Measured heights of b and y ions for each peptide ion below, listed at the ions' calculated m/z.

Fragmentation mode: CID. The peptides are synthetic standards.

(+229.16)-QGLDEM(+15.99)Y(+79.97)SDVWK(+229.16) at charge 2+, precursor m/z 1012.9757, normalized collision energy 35
(358.229,12) [b1+]; (376.276,30) [y1+]; (415.250,9) [b2+]; (528.334,16) [b3+];
(562.355,31) [y2+]; (627.277,2) [y7++]; (643.361,100) [b4+]; (661.423,72) [y3+];
(749.312,2) [y9++]; (772.404,20) [b5+]; (776.450,7) [y4+]; (805.854,2) [y10++];
(834.365,2) [y11++]; (863.482,10) [y5+]; (919.439,93) [b6+]; (1106.512,6) [y6+];
(1162.469,3) [b7+]; (1249.501,2) [b8+]; (1253.547,6) [y7+]; (1364.528,69) [b9+];
(1382.590,5) [y8+]; (1463.596,12) [b10+]; (1497.617,9) [y9+]; (1610.701,2) [y10+];
(1649.676,12) [b11+]; (1667.723,10) [y11+]

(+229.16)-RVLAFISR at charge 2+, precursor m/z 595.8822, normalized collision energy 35
(175.119,13) [y1+]; (262.151,5) [y2+]; (335.234,5) [b4++]; (353.716,3) [y6++];
(375.235,5) [y3+]; (386.271,47) [b1+]; (403.250,5) [y7++]; (408.768,21) [b5++];
(465.310,32) [b6++]; (485.340,13) [b2+]; (508.826,53) [b7++]; (522.303,16) [y4+];
(669.461,13) [b4+]; (706.425,42) [y6+]; (805.493,100) [y7+]; (816.529,47) [b5+];
(929.613,29) [b6+]; (1016.645,61) [b7+]

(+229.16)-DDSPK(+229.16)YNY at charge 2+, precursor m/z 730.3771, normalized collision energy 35
(345.197,20) [b1+]; (459.187,8) [y3+]; (460.224,98) [b2+]; (500.769,20) [y6++];
(547.256,14) [b3+]; (582.819,21) [b6++]; (639.840,56) [b7++]; (644.309,1) [b4+];
(816.445,3) [y4+]; (913.498,29) [y5+]; (1000.530,100) [y6+]; (1001.567,7) [b5+];
(1115.557,18) [y7+]

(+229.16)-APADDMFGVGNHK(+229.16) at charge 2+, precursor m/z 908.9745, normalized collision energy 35
(301.207,33) [b1+]; (376.276,30) [y1+]; (398.260,1) [b2+]; (469.297,5) [b3+];
(494.282,1) [y7++]; (513.335,20) [y2+]; (559.803,2) [y8++]; (584.324,95) [b4+];
(617.316,6) [y9++]; (627.378,9) [y3+]; (674.829,3) [y10++]; (684.399,49) [y4+];
(699.351,100) [b5+]; (710.348,1) [y11++]; (721.340,3) [b12++]; (758.874,83) [y12++];
(783.467,10) [y5+]; (830.392,46) [b6+]; (840.489,39) [y6+]; (977.460,19) [b7+];
(987.557,20) [y7+]; (1034.481,16) [b8+]; (1118.598,92) [y8+]; (1133.550,23) [b9+];
(1190.571,6) [b10+]; (1233.625,86) [y9+]; (1304.614,14) [b11+]; (1348.652,6) [y10+];
(1419.689,2) [y11+]; (1441.673,20) [b12+]; (1516.742,62) [y12+]

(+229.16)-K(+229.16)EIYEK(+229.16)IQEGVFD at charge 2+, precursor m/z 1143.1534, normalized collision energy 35
(587.428,9) [b1+]; (694.304,2) [y6+]; (716.471,14) [b2+]; (728.880,3) [y10++];
(739.963,28) [b6++]; (785.422,3) [y11++]; (796.505,30) [b7++]; (829.555,9) [b3+];
(860.534,36) [b8++]; (925.056,100) [b9++]; (953.566,84) [b10++]; (992.618,12) [b4+];
(1003.100,68) [b11++]; (1076.635,80) [b12++]; (1121.661,21) [b5+]; (1164.646,8) [y8+];
(1293.689,6) [y9+]; (1456.752,8) [y10+]; (1478.919,5) [b6+]; (1569.836,5) [y11+];
(1592.003,7) [b7+]; (1698.879,4) [y12+]; (1720.061,1) [b8+]; (1849.104,2) [b9+]

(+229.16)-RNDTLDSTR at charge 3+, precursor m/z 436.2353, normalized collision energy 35
(175.119,5) [y1+]; (193.639,3) [b1++]; (250.661,6) [b2++]; (276.167,1) [y2+];
(308.174,100) [b3++]; (358.698,5) [b4++]; (363.199,24) [y3+]; (386.271,2) [b1+];
(404.196,6) [y7++]; (415.240,9) [b5++]; (461.217,2) [y8++]; (472.754,48) [b6++];
(478.226,11) [y4+]; (516.270,6) [b7++]; (566.793,6) [b8++]; (591.310,6) [y5+];
(692.357,30) [y6+]

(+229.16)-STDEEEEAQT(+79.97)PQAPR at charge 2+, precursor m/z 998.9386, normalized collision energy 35
(343.209,5) [y3+]; (533.277,22) [b3+]; (568.320,100) [y5+]; (662.319,4) [b4+];
(791.362,7) [b5+]; (920.405,10) [b6+]; (948.430,7) [y8+]; (1049.447,15) [b7+];
(1120.484,8) [b8+]; (1206.515,1) [y10+]; (1248.543,9) [b9+]; (1335.558,1) [y11+];
(1429.557,2) [b10+]; (1464.600,4) [y12+]; (1654.668,5) [b12+]; (1725.705,9) [b13+]

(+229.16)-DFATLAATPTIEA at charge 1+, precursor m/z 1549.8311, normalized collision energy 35
(492.266,5) [b2+]; (563.303,11) [b3+]; (664.350,21) [b4+]; (777.434,37) [b5+];
(848.472,64) [b6+]; (919.509,70) [b7+]; (1020.556,100) [b8+]; (1205.641,1) [y12+];
(1218.657,8) [b10+]; (1331.741,15) [b11+]; (1460.783,44) [b12+]

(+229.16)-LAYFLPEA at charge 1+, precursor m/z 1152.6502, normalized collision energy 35
(343.254,5) [b1+]; (414.291,17) [b2+]; (577.355,43) [b3+]; (724.423,78) [b4+];
(810.403,28) [y7+]; (837.507,100) [b5+]; (1063.603,3) [b7+]

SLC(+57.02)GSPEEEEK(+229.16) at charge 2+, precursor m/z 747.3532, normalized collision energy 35
(361.154,8) [b3+]; (376.276,21) [y1+]; (418.175,3) [b4+]; (505.318,38) [y2+];
(538.769,17) [y7++]; (602.260,2) [b6+]; (634.361,20) [y3+]; (703.837,4) [y10++];
(731.303,13) [b7+]; (763.404,11) [y4+]; (860.345,4) [b8+]; (892.446,4) [y5+];
(989.499,100) [y6+]; (1076.531,7) [y7+]; (1118.431,3) [b10+]; (1133.552,17) [y8+]

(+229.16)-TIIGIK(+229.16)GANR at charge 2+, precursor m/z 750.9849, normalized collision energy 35
(289.162,2) [y2+]; (331.218,38) [b1+]; (360.199,3) [y3+]; (387.743,3) [y5++];
(417.220,18) [y4+]; (444.302,63) [b2+]; (472.796,7) [y7++]; (529.338,20) [y8++];
(542.878,12) [b6++]; (557.386,51) [b3+]; (571.389,6) [b7++]; (585.880,22) [y9++];
(606.908,14) [b8++]; (614.407,30) [b4+]; (663.929,70) [b9++]; (727.492,30) [b5+];
(774.478,31) [y5+]; (887.562,13) [y6+]; (944.584,100) [y7+]; (1057.668,69) [y8+];
(1084.749,17) [b6+]; (1141.771,6) [b7+]; (1170.752,43) [y9+]; (1212.808,7) [b8+];
(1326.851,48) [b9+]

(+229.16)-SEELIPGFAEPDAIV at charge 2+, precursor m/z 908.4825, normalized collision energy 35
(514.287,6) [y5+]; (643.330,3) [y6+]; (688.371,3) [b4+]; (714.367,4) [y7+];
(801.456,100) [b5+]; (898.508,4) [b6+]; (1015.509,80) [y10+]; (1102.598,6) [b8+];
(1128.594,2) [y11+]; (1173.635,9) [b9+]; (1302.678,14) [b10+]